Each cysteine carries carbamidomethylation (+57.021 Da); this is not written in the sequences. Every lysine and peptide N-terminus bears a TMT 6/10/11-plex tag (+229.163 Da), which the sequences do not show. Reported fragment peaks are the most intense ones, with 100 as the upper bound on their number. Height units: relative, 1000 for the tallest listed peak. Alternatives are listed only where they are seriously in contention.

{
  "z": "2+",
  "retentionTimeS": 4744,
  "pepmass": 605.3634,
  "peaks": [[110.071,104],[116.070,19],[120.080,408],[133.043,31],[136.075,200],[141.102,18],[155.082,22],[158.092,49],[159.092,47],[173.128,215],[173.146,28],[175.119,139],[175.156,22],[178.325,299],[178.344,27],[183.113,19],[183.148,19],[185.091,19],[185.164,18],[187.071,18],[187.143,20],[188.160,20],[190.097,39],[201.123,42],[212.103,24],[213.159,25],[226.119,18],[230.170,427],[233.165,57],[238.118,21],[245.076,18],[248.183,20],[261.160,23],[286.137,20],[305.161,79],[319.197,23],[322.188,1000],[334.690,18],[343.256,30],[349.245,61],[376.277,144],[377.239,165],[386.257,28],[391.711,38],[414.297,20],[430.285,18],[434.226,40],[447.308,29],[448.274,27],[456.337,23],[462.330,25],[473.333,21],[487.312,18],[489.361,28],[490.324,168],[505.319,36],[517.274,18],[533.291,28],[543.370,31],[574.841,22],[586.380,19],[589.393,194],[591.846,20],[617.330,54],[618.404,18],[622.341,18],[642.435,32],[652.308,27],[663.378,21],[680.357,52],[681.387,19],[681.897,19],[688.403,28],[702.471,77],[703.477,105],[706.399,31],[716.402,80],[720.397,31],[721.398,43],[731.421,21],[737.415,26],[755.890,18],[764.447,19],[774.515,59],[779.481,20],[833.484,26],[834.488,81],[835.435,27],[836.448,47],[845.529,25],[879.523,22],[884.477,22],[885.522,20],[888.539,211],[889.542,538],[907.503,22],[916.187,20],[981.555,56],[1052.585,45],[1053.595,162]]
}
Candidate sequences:
1) FIVIADFR - confident
Modified residues: only the fixed ones
Monoisotopic mass: 1208.7120 Da
Precursor mass error: +0.2 ppm
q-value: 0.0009
Protein match: Ribose-5-phosphate isomerase (RPIA, P49247)
What each peak is: 120.080 Imm-F; 158.092 y1-NH3; 175.119 y1; 230.170 whole tag; 305.161 y2-NH3; 322.188 y2; 349.245 a1; 377.239 b1; 462.330 a2; 490.324 b2; 589.393 b3; 702.471 b4; 720.397 y6; 833.484 y7; 888.539 b6

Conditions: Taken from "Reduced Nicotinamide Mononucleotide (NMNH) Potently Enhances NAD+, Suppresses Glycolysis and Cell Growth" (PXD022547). organism=Homo sapiens. Cleavage enzyme: trypsin. Mass spectrometer: Orbitrap Fusion Lumos. Fragmentation method: HCD.